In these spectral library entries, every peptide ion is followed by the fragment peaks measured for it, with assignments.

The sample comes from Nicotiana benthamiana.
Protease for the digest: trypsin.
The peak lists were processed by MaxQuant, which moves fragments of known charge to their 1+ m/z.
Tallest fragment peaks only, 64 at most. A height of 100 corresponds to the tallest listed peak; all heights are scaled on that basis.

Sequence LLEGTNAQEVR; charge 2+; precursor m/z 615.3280
101.071|18 "imm. Q"
102.055|10 "imm. E"
120.081|10
128.107|10
129.102|16
130.086|6
136.076|7
141.066|6
147.113|14
169.060|9
171.149|20
173.092|7
173.128|14
175.119|19 "y1"
186.087|15 "int NA"
199.144|10
199.180|78 "a2"
201.123|15 "int EV-CO"
215.139|7 "int LE-CO"
227.175|33 "b2"
229.118|21 "int EV"
243.133|7 "int LE"
257.161|6 "y2-NH3"
258.144|10
274.187|7 "y2"
275.171|12
332.192|6
342.202|8
388.255|9
501.339|9
531.287|9 "y4"
560.302|11
602.326|13 "y5"
687.440|9
699.379|19
704.293|6
716.368|16 "y6"
774.401|6
775.331|26
786.410|19
802.467|9
810.329|7
817.415|9 "y7"
856.405|11
874.437|54 "y8"
888.414|18
899.487|6
903.441|31
911.383|7
916.509|11
947.429|7
985.466|10 "y9-H2O"
986.449|6 "y9-NH3"
1001.500|11
1003.460|7
1003.476|100 "y9"
1013.488|26
1014.474|15
1031.500|12
1045.550|8
1058.451|6
1116.561|11 "y10"
1228.568|12
1229.644|26 "parent"
Match confidence: 99%